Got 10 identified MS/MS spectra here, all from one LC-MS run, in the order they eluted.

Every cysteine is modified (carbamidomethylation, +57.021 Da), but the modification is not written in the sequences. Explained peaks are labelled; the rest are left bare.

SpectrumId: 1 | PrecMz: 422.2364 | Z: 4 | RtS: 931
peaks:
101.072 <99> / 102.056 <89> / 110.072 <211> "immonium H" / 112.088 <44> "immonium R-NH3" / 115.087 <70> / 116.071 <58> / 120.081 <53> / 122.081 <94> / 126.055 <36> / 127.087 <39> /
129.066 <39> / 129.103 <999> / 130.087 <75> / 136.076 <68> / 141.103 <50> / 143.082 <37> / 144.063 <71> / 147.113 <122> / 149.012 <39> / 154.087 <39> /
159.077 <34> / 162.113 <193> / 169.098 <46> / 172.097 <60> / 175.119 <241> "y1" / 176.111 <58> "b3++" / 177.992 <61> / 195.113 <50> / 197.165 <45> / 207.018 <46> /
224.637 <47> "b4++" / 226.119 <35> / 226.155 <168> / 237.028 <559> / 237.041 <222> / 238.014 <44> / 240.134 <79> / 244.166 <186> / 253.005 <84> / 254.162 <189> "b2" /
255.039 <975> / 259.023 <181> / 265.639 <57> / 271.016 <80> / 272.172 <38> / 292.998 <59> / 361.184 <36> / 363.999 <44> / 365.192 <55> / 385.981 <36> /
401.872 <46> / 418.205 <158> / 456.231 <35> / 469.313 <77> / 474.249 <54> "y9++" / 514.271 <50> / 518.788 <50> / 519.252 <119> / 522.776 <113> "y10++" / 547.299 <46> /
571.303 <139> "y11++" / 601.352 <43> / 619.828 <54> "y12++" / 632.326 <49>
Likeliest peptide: RPPPPPPPRPGGNHGR, probability 90%
Mods: none | Precursor neutral mass: 1684.916 Da

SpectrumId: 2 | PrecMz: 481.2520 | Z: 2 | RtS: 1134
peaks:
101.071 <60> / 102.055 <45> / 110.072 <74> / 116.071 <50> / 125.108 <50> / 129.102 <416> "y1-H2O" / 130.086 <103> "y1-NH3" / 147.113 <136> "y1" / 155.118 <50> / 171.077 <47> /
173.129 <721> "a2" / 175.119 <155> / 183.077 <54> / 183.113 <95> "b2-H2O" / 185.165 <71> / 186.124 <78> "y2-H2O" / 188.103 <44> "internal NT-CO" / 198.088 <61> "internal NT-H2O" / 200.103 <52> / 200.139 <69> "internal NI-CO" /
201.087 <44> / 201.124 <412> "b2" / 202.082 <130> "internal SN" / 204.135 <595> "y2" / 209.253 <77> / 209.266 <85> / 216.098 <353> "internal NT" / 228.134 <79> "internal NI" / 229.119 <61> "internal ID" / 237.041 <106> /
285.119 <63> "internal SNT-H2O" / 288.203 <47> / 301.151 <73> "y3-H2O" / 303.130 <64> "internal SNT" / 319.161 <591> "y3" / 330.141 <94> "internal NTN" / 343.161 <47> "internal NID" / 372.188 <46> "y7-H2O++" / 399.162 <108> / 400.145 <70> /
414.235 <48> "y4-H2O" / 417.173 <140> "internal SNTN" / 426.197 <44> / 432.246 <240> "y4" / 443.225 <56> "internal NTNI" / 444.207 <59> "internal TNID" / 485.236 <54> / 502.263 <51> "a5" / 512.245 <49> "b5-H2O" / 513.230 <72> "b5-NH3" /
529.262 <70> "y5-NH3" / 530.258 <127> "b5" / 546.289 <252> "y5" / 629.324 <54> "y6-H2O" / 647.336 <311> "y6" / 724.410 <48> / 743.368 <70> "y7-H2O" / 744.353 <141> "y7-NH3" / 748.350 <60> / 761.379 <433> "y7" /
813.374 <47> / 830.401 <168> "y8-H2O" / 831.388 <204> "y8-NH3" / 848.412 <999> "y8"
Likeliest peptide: ISNTNIDGK, probability 99%
Mods: none | Precursor neutral mass: 960.489 Da

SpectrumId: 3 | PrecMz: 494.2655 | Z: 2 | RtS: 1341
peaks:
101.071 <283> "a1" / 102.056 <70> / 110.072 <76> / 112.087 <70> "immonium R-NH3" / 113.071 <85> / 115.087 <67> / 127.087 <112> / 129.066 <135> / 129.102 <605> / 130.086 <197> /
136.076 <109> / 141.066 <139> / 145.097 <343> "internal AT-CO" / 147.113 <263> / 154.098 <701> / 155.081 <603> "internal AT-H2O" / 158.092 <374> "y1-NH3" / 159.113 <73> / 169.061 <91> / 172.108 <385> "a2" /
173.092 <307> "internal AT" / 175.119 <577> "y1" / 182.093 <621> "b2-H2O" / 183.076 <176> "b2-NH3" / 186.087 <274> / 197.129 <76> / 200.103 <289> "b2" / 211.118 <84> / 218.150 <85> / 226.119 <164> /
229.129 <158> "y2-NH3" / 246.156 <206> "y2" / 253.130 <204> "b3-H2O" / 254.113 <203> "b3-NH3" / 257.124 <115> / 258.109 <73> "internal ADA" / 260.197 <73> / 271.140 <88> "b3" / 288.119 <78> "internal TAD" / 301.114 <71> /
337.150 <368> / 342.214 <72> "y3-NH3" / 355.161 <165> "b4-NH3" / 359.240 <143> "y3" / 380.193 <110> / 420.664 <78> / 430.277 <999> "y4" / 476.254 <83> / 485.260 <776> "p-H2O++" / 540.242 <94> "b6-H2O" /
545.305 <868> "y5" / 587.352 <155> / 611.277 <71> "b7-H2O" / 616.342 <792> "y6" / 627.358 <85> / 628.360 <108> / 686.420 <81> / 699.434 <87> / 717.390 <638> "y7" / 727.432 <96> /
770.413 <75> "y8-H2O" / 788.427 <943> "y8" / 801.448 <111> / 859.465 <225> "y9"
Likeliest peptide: QAATADALAR, probability 99%
Mods: none | Precursor neutral mass: 986.516 Da

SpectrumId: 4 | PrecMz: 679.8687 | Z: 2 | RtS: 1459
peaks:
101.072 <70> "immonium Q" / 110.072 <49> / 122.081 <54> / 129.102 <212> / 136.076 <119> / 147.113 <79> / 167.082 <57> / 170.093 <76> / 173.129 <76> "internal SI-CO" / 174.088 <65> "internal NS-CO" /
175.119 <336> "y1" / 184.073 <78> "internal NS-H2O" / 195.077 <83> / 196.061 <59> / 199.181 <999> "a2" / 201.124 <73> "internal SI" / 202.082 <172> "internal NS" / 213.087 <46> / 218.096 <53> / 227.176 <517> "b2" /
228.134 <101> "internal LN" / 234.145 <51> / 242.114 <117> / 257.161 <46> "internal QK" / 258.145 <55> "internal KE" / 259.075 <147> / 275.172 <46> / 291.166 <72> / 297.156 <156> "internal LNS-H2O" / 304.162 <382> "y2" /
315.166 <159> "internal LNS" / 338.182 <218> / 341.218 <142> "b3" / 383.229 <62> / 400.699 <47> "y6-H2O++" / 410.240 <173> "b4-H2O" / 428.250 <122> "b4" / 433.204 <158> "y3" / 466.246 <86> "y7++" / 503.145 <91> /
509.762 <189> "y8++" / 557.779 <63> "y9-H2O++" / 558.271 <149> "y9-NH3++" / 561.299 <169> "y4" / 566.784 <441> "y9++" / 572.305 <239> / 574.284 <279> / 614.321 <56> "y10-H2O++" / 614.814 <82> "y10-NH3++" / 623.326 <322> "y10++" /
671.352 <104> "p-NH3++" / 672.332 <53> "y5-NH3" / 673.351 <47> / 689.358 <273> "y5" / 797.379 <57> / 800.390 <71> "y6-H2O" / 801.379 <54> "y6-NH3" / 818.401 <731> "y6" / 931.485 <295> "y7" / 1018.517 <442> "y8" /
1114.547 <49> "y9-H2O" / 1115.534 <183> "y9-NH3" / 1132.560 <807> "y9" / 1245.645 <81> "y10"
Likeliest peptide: ILNSIEQKEER, probability 99%
Mods: none | Precursor neutral mass: 1357.723 Da

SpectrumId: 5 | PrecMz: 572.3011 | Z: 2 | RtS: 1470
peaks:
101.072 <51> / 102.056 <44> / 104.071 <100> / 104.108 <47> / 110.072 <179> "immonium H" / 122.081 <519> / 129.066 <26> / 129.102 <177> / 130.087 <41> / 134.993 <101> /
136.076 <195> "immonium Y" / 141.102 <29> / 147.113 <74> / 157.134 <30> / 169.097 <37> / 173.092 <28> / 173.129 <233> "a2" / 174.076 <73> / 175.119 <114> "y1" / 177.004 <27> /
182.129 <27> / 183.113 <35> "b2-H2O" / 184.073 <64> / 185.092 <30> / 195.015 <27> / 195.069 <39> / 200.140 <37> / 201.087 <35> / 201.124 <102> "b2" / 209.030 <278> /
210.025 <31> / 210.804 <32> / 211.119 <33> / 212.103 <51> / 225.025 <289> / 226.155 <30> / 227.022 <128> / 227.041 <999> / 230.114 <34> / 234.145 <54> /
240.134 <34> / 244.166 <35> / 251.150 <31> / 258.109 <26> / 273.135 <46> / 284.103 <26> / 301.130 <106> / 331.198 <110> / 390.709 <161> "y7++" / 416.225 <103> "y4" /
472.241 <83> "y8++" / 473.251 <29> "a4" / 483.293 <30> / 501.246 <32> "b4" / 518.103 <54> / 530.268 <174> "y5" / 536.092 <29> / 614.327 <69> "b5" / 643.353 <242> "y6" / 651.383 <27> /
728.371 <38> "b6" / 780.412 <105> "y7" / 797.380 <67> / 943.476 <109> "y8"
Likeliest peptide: TVYHLNPSGR, probability 99%
Mods: none | Precursor neutral mass: 1142.588 Da

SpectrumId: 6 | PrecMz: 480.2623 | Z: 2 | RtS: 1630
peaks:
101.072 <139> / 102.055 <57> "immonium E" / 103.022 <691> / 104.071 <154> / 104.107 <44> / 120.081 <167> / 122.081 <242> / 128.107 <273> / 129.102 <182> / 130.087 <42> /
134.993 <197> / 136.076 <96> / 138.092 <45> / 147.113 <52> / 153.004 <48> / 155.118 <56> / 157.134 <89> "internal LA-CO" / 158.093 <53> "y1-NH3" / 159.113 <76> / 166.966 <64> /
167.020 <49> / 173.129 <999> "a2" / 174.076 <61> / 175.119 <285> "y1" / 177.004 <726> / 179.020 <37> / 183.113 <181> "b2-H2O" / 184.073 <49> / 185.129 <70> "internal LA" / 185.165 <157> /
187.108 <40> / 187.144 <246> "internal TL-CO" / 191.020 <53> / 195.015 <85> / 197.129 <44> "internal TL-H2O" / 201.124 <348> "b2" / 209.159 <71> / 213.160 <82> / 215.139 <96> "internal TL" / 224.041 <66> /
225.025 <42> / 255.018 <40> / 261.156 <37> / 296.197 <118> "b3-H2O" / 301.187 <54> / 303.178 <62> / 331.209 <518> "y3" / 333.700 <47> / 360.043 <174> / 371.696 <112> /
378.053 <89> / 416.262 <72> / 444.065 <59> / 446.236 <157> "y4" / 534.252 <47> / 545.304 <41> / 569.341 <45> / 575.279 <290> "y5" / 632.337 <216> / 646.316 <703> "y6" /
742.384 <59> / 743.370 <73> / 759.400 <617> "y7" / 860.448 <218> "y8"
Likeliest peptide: VTLAEDGVR, probability 99%
Mods: none | Precursor neutral mass: 958.510 Da

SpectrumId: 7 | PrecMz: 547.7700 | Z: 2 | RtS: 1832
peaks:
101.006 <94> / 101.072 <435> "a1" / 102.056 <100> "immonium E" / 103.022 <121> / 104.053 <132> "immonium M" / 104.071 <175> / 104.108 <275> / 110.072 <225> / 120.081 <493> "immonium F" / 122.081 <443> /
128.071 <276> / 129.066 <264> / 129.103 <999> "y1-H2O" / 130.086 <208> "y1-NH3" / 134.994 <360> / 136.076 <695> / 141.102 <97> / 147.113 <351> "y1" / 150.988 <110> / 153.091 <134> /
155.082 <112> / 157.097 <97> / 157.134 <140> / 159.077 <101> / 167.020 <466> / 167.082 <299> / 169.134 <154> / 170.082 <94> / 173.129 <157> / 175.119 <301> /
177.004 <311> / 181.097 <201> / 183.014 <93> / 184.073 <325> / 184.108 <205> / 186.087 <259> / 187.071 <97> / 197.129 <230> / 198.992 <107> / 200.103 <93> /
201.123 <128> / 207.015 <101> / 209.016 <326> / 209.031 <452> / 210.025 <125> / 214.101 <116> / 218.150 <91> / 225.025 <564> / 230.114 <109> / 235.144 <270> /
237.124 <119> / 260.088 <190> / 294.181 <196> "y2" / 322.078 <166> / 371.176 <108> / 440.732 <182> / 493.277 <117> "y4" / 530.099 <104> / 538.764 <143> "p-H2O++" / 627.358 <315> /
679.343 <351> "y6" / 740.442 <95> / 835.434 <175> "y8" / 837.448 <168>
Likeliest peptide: QMGVGEAQFK, probability 99%
Mods: none | Precursor neutral mass: 1093.525 Da

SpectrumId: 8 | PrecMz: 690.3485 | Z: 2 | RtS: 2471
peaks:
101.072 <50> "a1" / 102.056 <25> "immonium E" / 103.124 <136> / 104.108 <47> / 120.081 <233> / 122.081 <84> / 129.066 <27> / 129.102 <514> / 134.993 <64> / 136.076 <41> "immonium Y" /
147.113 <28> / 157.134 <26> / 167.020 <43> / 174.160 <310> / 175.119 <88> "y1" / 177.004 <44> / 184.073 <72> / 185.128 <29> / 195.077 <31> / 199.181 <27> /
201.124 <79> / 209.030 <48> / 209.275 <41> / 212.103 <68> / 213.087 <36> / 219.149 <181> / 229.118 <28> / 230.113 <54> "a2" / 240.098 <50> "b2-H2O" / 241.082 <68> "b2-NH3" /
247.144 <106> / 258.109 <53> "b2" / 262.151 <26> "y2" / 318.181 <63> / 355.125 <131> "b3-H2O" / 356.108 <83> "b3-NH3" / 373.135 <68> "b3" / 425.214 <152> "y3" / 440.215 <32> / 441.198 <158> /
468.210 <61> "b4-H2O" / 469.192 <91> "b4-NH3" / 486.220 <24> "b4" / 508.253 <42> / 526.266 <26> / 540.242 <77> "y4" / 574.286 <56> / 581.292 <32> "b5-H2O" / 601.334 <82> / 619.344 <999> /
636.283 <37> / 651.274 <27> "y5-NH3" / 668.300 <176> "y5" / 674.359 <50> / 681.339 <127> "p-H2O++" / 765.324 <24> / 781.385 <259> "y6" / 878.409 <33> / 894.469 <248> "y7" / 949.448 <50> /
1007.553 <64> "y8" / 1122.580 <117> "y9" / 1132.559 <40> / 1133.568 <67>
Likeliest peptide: QEDILLQDYSR, probability 90%
Mods: none | Species: Macrostomum lignano | Precursor neutral mass: 1378.682 Da

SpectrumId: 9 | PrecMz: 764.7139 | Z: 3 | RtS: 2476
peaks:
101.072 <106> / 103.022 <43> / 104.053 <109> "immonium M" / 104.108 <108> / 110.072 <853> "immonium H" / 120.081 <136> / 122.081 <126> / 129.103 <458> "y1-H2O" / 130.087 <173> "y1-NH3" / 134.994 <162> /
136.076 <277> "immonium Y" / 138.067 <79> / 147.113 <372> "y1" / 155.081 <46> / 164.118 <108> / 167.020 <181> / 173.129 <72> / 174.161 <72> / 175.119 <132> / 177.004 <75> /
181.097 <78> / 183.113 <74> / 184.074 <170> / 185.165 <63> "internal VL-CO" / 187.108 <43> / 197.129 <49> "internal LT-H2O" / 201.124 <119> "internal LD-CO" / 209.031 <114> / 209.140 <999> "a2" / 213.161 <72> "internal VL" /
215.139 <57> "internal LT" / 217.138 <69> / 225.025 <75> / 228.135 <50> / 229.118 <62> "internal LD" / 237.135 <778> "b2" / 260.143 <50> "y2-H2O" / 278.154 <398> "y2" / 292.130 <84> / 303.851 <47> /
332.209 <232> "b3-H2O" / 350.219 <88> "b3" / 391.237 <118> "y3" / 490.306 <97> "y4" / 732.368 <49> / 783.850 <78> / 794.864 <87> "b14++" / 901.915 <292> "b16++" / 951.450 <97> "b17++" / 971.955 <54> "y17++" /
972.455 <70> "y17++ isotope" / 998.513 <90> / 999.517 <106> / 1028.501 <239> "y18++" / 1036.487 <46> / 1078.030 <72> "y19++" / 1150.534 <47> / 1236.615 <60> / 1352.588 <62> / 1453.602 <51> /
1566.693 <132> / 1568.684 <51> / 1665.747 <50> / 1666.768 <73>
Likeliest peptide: HVLTSYGERLDDSDVDVIMK, probability 90%
Mods: none | Precursor neutral mass: 2291.120 Da

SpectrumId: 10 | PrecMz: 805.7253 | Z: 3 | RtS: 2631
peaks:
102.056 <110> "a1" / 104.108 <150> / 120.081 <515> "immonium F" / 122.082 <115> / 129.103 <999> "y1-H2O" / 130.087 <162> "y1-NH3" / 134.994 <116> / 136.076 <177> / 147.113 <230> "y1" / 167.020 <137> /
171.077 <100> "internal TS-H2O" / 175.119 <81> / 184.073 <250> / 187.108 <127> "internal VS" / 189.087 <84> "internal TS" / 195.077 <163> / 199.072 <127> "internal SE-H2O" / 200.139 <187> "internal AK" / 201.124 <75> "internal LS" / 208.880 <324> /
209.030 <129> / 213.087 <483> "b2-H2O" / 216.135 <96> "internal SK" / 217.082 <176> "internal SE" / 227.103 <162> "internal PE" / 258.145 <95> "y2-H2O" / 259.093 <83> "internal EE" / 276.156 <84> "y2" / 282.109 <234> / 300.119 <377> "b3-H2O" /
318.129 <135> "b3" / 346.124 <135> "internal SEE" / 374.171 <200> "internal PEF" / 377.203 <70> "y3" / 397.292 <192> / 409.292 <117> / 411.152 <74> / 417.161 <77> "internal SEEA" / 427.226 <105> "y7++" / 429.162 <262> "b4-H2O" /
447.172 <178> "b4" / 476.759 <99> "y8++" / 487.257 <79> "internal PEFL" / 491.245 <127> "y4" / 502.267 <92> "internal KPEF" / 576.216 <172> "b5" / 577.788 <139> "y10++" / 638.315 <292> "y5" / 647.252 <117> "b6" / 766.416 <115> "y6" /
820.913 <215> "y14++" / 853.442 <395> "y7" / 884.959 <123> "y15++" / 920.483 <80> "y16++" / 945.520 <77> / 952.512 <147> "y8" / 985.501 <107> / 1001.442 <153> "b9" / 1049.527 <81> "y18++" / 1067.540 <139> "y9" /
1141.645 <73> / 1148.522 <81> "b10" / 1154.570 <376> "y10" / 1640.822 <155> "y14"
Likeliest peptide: [+42.0106]-STSEEAKPEFLSDVSKFNTEK, probability 99%
Mods: acetylation on the N-terminus | Species: Macrostomum lignano | Precursor neutral mass: 2414.154 Da

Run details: The sample under study is from Macrostomum lignano. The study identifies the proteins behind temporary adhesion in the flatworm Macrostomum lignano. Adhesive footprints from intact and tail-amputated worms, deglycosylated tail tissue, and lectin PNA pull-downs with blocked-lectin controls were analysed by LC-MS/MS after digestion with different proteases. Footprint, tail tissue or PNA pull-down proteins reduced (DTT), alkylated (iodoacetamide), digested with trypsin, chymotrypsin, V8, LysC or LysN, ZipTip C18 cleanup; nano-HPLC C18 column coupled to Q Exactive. Experimental condition: strain: DV1. Proteins were cut into peptides with trypsin. Mass spectrometer Q Exactive, fragmentation HCD.